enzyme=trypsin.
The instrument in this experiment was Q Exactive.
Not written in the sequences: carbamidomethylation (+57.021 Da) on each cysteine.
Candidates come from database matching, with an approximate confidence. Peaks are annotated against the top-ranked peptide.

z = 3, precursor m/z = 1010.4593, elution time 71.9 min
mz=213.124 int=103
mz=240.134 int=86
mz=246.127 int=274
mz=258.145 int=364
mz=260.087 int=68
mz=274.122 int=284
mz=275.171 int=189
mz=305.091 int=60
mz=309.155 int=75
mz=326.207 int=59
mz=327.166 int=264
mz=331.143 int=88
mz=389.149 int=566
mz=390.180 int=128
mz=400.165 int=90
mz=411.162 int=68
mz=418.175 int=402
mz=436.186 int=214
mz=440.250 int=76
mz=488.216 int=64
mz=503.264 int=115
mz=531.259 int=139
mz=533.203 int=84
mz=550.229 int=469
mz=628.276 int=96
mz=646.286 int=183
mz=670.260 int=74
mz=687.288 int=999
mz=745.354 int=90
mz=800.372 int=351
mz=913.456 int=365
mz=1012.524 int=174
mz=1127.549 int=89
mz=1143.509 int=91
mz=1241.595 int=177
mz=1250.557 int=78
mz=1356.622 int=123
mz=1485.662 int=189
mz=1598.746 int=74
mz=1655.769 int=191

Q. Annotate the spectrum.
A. 436.186 -> y3, 550.229 -> y4, 687.288 -> y5, 800.372 -> y6, 913.456 -> y7, 1012.524 -> y8, 1127.549 -> y9, 1241.595 -> y10, 1356.622 -> y11, 1485.662 -> y12, 1598.746 -> y13, 1655.769 -> y14, 258.145 -> b3, 418.175 -> b4, 531.259 -> b5, 646.286 -> b6, 745.354 -> b7, 533.203 -> y4-NH3, 670.260 -> y5-NH3, 240.134 -> b3-H2O, 400.165 -> b4-H2O, 628.276 -> b6-H2O, 390.180 -> a4, 503.264 -> a5, 246.127 -> LC-CO internal, 260.087 -> SGD internal, 274.122 -> LC internal, 331.143 -> GLC internal, 389.149 -> CLD internal, 488.216 -> CLDV internal

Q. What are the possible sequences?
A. SGLCLDVSGDQGGQGLEDNDVLIHNCEK
Confidence: confident, 99%

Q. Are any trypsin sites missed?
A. It has none.